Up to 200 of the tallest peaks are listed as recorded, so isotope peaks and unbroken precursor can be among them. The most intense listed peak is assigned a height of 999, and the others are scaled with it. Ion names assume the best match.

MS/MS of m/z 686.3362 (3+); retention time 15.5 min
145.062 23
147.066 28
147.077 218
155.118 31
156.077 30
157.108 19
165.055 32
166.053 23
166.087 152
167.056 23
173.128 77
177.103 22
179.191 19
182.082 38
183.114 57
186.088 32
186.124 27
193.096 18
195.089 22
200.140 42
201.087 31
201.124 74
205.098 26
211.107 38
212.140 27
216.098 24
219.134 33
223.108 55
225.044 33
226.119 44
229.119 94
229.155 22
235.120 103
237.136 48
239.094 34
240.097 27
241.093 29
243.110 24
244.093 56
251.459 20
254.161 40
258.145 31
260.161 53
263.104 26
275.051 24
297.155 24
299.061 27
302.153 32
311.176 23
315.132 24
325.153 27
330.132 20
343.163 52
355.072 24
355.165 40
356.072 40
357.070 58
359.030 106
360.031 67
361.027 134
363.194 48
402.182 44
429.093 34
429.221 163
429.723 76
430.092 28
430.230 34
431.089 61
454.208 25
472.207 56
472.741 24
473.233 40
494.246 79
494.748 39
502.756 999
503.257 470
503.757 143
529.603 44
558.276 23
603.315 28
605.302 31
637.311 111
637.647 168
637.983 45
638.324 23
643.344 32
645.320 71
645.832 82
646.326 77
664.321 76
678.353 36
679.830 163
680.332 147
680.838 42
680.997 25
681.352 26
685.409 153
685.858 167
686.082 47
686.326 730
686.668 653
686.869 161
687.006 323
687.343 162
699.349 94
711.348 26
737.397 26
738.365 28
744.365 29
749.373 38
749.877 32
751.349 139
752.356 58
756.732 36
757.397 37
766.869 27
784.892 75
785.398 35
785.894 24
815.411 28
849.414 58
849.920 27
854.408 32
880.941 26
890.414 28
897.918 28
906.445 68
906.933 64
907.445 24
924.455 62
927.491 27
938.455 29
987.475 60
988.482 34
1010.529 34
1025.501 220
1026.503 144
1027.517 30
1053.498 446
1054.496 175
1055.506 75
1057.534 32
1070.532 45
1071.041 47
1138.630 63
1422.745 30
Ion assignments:
- y1 +F, 166.087
- y2 +G, 223.108
- y8, 664.321
- y9 +S, 751.349
- y11^2 +PR, 502.756
- y14^2 +PQE, 679.830
- b2 +[Formyl]-TV, 229.119
- b3 +N, 343.163
- b4 +E, 472.207
- b6 +AR, 699.349
- b8 +PQ, 924.455
- b9 +E, 1053.498
- y2-H2O, 205.098
- y10-NH3, 890.414
- y11-NH3, 987.475
- y11-NH3^2, 494.246
- y12-H2O^2, 558.276
- y15-NH3^2, 749.373
- y16-NH3^2, 784.892
- y17-NH3^2, 849.414
- b2-H2O, 211.107
- b3-H2O, 325.153
- b8-H2O, 906.445
- b11-NH3^2, 645.320
- b17-NH3^2, 880.941
- a2, 201.124
- a9, 1025.501
- internal SG, 145.062
- internal EA, 201.087
- internal NE-CO, 216.098
- internal PQ, 226.119
- internal NE, 244.093
- internal RP, 254.161
- internal NEA, 315.132
- internal PQE, 355.165
- y11-NH3^2 isotope, 494.748
- y11^2 isotope, 503.257
- y11^2 2nd isotope, 503.757
- y14^2 isotope, 680.332
- y14^2 2nd isotope, 680.838
- y15-NH3^2 isotope, 749.877
- y9 isotope, 752.356
- y16-NH3^2 isotope, 785.398
- y16-NH3^2 2nd isotope, 785.894
- y17-NH3^2 isotope, 849.920
- b8-H2O isotope, 907.445
- y11-NH3 isotope, 988.482
- a9 isotope, 1026.503
- b9 isotope, 1054.496
- b9 2nd isotope, 1055.506
Assignment: [Formyl]-TVNEARPQEPRSGGGGRGGF
Probability correct: 90%
Lower-ranked matches: none found
Modifications: formylation on the N-terminus
Calculated monoisotopic mass: 2055.9835 Da
Precursor mass error: +1.6 ppm
Explained intensity: 45%
Bond coverage: 10 of 19
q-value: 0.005
Protein match: Putative RNA-binding protein RbpA (rbpA, A0A0K2GGK5)
Precursor neutral mass: 2055.987 Da
Residues whose order the peaks leave open: T1-V2, A5-R6, P7-Q8, P10-R11, G13-G18

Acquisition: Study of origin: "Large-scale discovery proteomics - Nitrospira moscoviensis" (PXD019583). Species of origin: Nitrospira moscoviensis. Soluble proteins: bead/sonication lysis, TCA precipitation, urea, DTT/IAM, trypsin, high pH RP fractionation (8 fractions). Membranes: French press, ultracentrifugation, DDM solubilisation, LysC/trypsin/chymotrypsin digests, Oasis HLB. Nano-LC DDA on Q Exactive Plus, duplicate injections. The sample: strain: M-1; genome: NZ_CP011801.1; material: cells; medium: NOB mineral salts medium with nitrite; setting: membrane bioreactor, steady state; extract: membrane protein fraction (DDM solubilised). Proteolysis: chymotrypsin.